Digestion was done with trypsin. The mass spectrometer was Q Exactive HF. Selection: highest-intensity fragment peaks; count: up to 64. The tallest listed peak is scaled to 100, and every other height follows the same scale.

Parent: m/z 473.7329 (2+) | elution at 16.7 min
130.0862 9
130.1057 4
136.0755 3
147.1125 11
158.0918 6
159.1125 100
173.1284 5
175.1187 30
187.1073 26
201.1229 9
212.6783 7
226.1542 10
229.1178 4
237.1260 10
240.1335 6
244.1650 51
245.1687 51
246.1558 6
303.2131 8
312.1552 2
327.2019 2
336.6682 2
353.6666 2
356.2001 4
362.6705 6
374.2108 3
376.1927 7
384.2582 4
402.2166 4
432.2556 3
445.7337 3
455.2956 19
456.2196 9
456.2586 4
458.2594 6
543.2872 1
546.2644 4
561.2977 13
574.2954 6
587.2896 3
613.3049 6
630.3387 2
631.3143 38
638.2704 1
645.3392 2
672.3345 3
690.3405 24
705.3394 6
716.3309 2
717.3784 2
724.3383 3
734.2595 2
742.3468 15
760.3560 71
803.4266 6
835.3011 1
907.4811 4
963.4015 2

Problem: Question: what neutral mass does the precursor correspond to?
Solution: A neutral mass of 945.451 Da follows from (m/z − 1.00728) × 2.

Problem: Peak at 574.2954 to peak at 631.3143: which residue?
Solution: Subtraction gives 57.0189, which matches the residue mass of glycine (G) (57.0215).

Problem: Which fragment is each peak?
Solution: 175.1187 y1, 376.1927 y3, 237.1260 y4++, 574.2954 y5, 631.3143 y6, 760.3560 y7, 187.1073 b2, 158.0918 y1-NH3, 456.2196 y4-NH3, 613.3049 y6-H2O, 742.3468 y7-H2O, 159.1125 a2, 201.1229 internal VE-CO, 229.1178 internal VE

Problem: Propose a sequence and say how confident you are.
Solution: SVEGTPSNR
Certainty: confident
Could also be: none close

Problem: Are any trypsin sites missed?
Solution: No, none.